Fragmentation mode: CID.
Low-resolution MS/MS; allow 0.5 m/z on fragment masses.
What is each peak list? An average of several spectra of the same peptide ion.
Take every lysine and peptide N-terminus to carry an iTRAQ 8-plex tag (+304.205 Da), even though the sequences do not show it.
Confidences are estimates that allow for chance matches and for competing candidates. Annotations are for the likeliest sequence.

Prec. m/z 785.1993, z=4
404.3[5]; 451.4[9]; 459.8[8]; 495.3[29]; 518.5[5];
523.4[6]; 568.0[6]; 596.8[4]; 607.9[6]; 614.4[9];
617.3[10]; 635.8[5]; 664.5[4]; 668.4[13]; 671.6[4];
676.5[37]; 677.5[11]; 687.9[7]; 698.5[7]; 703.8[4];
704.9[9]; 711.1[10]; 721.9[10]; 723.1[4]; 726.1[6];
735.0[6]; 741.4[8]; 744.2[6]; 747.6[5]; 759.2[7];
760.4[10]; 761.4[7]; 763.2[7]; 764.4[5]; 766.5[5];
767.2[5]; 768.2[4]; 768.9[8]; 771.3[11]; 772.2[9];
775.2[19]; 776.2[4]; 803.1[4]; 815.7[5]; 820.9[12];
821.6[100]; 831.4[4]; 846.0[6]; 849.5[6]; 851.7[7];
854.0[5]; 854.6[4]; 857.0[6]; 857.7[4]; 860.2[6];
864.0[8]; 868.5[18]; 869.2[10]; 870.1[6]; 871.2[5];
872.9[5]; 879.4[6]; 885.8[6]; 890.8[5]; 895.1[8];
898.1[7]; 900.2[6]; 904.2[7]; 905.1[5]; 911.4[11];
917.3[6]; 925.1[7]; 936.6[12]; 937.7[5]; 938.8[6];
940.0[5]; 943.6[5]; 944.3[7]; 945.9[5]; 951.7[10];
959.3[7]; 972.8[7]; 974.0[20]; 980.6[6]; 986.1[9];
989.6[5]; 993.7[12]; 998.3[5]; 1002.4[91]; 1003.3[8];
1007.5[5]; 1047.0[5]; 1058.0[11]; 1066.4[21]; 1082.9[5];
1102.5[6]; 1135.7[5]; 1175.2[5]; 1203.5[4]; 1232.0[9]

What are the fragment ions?
b1	404.3
b2	518.5
b3	617.3
y16^3	668.4
y6	676.5
y6 iso1	677.5
a5 or b18^3	821.6
b5	849.5
b11^2 or y22-18^3	868.5
b6	936.6
b6 iso1	937.7
b13^2	974.0
y16^2	1002.4
b7	1007.5
y17^2	1066.4
b8	1135.7
b18^2	1232.0

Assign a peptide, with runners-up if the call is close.
VNVTMSAQPAKPIFAGQLPFGLSR
Certainty: near certain

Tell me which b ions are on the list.
b1, b2, b3, b5, b6, b7, b8, b13 and b18.

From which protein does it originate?
Fe-S cluster assembly factor HCF101, chloroplastic (HCF101, Q6STH5), residues 151 to 174.

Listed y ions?
y6, y16 and y17.